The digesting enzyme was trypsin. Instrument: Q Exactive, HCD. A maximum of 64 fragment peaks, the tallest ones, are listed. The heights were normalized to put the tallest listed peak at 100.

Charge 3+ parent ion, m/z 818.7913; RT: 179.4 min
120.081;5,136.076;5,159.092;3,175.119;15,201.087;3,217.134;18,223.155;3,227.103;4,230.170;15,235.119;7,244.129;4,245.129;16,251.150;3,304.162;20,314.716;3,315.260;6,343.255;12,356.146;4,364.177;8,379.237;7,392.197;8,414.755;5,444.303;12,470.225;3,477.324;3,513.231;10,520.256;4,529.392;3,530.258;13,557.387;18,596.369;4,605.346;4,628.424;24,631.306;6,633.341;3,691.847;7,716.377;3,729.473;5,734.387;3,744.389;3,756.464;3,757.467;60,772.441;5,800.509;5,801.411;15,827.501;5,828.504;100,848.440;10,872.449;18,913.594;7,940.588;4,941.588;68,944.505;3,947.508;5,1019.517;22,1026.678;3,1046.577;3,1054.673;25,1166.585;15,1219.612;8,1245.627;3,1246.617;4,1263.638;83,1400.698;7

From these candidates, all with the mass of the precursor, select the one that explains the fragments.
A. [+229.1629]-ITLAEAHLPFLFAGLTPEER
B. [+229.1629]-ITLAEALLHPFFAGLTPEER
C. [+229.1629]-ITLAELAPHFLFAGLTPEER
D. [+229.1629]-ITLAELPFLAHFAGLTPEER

It's B: [+229.1629]-ITLAEALLHPFFAGLTPEER.

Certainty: 99%
Peaks accounted for:
y1: 175.119
y2: 304.162
y4: 530.258
y5: 631.306
y6: 744.389
y7: 801.411
y8: 872.449
y9: 1019.517
y10: 1166.585
y11: 1263.638
y12: 1400.698
b1: 343.255
b2: 444.303
b3: 557.387
b4: 628.424
b5: 757.467
b6: 828.504
b7: 941.588
b8: 1054.673
b9^2: 596.369
y4-17: 513.231
y11-18: 1245.627
y11-17: 1246.617
y12-18^2: 691.847
a1: 315.260
a3: 529.392
a5: 729.473
a6: 800.509
a7: 913.594
a8: 1026.678
internal AE: 201.087
internal PF-28: 217.134
internal LH-28: 223.155
internal PE: 227.103
internal HP: 235.119
internal PF: 245.129
internal LH: 251.150
internal PEE: 356.146
internal PFF: 392.197
internal PFFAG: 520.256
internal PFFAGL: 633.341
imm(F): 120.081
tag ion: 230.170